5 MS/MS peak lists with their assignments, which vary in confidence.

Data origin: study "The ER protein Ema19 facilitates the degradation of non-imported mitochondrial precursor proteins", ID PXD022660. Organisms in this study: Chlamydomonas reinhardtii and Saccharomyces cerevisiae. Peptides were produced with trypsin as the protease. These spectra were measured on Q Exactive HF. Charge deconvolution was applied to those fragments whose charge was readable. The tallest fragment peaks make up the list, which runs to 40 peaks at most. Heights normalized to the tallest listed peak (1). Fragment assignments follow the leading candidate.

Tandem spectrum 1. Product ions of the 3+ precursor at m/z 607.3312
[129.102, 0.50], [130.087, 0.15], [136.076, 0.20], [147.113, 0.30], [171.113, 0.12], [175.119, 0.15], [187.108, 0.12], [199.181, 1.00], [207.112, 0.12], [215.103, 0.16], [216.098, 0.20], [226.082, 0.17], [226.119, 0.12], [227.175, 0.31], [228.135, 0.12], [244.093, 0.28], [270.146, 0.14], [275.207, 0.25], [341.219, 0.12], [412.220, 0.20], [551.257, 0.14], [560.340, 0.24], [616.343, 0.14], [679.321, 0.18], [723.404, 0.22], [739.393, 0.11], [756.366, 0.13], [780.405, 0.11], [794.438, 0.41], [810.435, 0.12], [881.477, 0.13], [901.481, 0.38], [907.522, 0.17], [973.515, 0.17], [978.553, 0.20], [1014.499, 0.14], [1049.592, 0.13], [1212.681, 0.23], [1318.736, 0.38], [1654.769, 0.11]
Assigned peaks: none
Peptide call: not identified

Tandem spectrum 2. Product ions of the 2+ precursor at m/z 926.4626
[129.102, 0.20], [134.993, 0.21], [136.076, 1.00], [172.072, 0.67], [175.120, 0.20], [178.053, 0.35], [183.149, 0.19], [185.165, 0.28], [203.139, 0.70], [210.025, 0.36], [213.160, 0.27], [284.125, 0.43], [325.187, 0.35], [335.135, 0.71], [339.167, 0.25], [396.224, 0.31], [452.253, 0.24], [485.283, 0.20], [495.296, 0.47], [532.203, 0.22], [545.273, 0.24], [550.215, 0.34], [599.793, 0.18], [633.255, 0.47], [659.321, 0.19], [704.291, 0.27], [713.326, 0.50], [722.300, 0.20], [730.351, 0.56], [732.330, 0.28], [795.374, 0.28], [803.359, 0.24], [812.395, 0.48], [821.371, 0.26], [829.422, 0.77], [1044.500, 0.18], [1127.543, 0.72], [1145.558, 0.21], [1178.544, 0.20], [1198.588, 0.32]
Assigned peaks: 203.14 y2 +IA, 172.07 b2 +GN, 335.14 b3 +Y, 545.27 b5 +PI, 659.32 b6 +N, 730.35 b7 +A, 829.42 b8 +V, 1178.54 b11 +TTM[Oxidation], 713.33 b7-NH3, 812.40 b8-NH3, 185.17 int. VI-CO, 213.16 int. VI, 325.19 int. PIN, 396.22 int. PINA, 495.30 int. PINAV, 136.08 imm. Y
Peptide call: GNYPINAVTTM[Oxidation]AETAVIA, 90%
From protein: Pyruvate kinase 1 (CDC19, P00549)

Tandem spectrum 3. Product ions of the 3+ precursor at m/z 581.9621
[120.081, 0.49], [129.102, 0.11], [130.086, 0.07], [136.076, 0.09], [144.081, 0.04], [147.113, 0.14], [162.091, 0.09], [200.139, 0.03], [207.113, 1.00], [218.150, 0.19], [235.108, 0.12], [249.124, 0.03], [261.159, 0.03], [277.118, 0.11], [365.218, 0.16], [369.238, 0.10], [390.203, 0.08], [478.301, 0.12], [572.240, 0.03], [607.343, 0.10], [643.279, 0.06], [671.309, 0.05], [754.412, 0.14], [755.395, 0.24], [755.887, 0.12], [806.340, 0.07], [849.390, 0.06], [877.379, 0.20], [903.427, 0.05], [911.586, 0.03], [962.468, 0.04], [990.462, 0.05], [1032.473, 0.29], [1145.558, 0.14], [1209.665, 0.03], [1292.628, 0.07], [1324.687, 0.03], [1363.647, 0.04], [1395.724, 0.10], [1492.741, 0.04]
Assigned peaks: 147.11 y1 +K, 218.15 y2 +A, 365.22 y3 +F, 478.30 y4 +L, 607.34 y5 +E, 754.41 y6 +F, 1209.67 y10, 1324.69 y11 +D, 1395.72 y12 +A, 755.40 y13^2 +N, 235.11 b2 +SF, 806.34 b7, 877.38 b8 +A, 990.46 b9 +I, 129.10 y1-H2O, 130.09 y1-NH3, 200.14 y2-H2O, 1492.74 y13-NH3, 207.11 a2, 962.47 a9, 249.12 int. FE-CO, 261.16 int. IF, 277.12 int. FE, 390.20 int. IFE, 120.08 imm. F
Peptide call: SFNADRDAIFELFAK, 99%
From protein: Nuclear localization sequence-binding protein (NSR1, P27476)

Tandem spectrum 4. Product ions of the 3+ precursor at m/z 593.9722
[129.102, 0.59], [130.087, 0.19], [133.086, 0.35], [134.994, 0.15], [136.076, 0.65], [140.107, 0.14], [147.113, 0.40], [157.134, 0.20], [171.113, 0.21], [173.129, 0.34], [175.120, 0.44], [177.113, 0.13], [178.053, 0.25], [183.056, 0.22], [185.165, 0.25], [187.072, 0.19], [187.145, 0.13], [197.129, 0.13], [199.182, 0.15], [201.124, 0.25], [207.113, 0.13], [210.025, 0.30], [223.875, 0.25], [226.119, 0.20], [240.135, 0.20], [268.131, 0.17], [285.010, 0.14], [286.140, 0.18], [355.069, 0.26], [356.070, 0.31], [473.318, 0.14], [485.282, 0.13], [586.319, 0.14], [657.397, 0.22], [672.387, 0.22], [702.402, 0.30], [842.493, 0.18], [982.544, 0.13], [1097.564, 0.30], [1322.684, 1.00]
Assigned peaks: 175.12 y1 +R, 473.32 y4 +LGK, 982.54 y8, 1097.56 y9 +D, 1322.68 y11 +PQ, 187.07 b2 +EG, 286.14 b3 +V, 268.13 b3-H2O, 136.08 imm. Y
Peptide call: EGVATPQDAQFYLGKR, 90%
From protein: Large ribosomal subunit protein eL33A (RPL33A, P05744)

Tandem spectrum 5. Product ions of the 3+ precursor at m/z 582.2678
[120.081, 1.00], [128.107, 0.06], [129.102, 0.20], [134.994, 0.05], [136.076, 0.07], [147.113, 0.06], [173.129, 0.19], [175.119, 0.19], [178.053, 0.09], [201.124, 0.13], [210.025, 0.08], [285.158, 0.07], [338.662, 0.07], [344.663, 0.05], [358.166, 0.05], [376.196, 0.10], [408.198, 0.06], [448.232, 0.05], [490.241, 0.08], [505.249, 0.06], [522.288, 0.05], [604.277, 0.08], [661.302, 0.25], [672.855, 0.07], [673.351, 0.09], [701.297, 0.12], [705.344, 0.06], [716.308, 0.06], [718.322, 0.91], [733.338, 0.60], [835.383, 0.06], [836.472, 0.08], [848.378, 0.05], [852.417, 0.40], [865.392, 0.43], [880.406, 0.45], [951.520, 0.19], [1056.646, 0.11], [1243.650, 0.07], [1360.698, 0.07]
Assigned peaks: 175.12 y1 +R, 376.20 y4 +GGS, 490.24 y5 +N, 604.28 y6 +N, 661.30 y7 +G, 718.32 y8 +G, 865.39 y9 +F, 448.23 b4, 505.25 b5 +G, 338.66 b7^2 +NG, 733.34 b8 +G, 880.41 b9 +F, 701.30 y8-NH3, 716.31 b8-NH3, 358.17 b8-H2O^2, 705.34 a8, 852.42 a9, 120.08 imm. F, 136.08 imm. Y
Peptide call: R[Methyl]GGYGNGGFFGGNNGGSR, 85%; else something unlisted, 15%
From protein: ATP-dependent RNA helicase DED1 (DED1, P06634)